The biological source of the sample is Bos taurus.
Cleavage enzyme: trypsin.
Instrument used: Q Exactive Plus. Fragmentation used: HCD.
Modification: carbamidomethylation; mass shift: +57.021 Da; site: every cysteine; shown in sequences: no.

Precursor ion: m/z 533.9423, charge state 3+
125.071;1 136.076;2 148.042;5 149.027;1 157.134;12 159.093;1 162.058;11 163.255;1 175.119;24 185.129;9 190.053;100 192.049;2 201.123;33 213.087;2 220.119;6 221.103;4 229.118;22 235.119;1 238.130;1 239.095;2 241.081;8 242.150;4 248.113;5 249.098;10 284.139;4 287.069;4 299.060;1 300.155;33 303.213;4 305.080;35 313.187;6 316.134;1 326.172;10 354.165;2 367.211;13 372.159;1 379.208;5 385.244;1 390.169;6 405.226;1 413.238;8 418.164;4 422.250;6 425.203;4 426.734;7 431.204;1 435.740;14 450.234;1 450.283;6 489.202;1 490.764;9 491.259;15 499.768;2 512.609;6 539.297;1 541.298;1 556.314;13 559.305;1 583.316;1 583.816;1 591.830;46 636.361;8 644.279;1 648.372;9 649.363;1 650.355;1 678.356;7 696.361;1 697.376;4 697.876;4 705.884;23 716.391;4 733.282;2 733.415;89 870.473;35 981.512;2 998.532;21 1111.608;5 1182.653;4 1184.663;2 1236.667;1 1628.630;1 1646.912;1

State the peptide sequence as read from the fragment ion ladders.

The 3+ precursor ion, m/z 533.9423, has neutral mass 1598.805 Da.

Starting from water plus a proton (19.018), the y series reads from the C-terminus:
y1 175.119: +156.101 = R
y2 303.213: +128.094 = K
y3 450.283: +147.070 = F
y4 636.361: +186.078 = W
y5 733.415: +97.054 = P
y6 870.473: +137.058 = H
y7 998.532: +128.059 = Q
y8 1111.608: +113.076 = L/I
y9 1182.653: +71.045 = A
Between the last y ion and the whole peptide (MH+): 417.16 = a gap that this step does not resolve

b ladder as read from the N-terminus, with a proton (1.007) as the base:
b1 190.053: +189.046 = M(+15.99) with the terminal +42.01
b2 305.080: +115.027 = D
b3 418.164: +113.084 = L/I
b4 489.202: +71.038 = A

The matched peptide is (+42.01)-M(+15.99)DIAIQHPWFKR, calculated mass 1598.803 Da. Note that the steps do not separate L from I.

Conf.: secure, 99%
Ions assigned: 157.134 (int(IA-CO)), 159.093 (imm W), 162.058 (a1), 175.119 (y1), 185.129 (int(IA)), 190.053 (b1), 201.123 (int(DI-CO)), 229.118 (int(DI)), 235.119 (int(HP)), 241.081 (b2-CH4SO), 242.150 (int(IQ)), 284.139 (int(PW)), 287.069 (b2-H2O), 300.155 (int(DIA)), 303.213 (y2), 305.080 (b2), 313.187 (int(AIQ)), 354.165 (b3-CH4SO), 367.211 (y5^2), 379.208 (int(IQH)), 390.169 (a3), 413.238 (int(DIAI)), 418.164 (b3), 425.203 (b7-H2O^2), 431.204 (int(PWF)), 435.740 (y6^2), 450.283 (y3), 489.202 (b4), 491.259 (y7-NH3^2), 499.768 (y7^2), 512.609 (parent-CH4SO^3), 556.314 (y8^2), 559.305 (int(PWFK)), 583.316 (y9-NH3^2), 583.816 (y9-NH3^2 M+1), 591.830 (y9^2), 636.361 (y4), 648.372 (y10^2), 697.376 (y11-NH3^2), 697.876 (y11-NH3^2 M+1), 705.884 (y11^2), 716.391 (y5-NH3), 733.415 (y5), 870.473 (y6), 981.512 (y7-NH3), 998.532 (y7), 1111.608 (y8), 1182.653 (y9)